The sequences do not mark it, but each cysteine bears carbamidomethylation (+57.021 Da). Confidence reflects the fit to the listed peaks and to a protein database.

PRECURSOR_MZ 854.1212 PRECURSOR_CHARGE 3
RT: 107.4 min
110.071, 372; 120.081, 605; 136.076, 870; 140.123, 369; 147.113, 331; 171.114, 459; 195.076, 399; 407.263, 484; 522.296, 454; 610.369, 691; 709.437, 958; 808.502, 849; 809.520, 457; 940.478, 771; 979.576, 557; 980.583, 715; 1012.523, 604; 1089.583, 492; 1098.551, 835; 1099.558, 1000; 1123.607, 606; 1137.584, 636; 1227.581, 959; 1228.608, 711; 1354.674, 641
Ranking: {"LLHFVVVGGGPTGVESAAEFADFIK": "90%"}
PTMs: none; Explained intensity: 56%; Backbone bonds with an ion: 10 of 24; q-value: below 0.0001; Residues the ladder does not order: L1-V5, P11-V14, S16-A17, A18-A21, F23-I24
Ions assigned: 110.071 = H immonium, 120.081 = F immonium, 147.113 = y1, 407.263 = y3, 522.296 = y4, 610.369 = b5, 709.437 = b6, 808.502 = b7, 940.478 = y8, 979.576 = b10, 1098.551 = y10, 1099.558 = y10 13C, 1227.581 = y11

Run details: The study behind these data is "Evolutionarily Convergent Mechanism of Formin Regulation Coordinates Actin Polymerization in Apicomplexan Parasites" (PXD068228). organism=Toxoplasma gondii ME49. Sample conditions: strain: ME49; extract: in-gel tryptic digest. Peptides were generated by digestion with trypsin. Tandem mass spectra were obtained on Orbitrap Eclipse.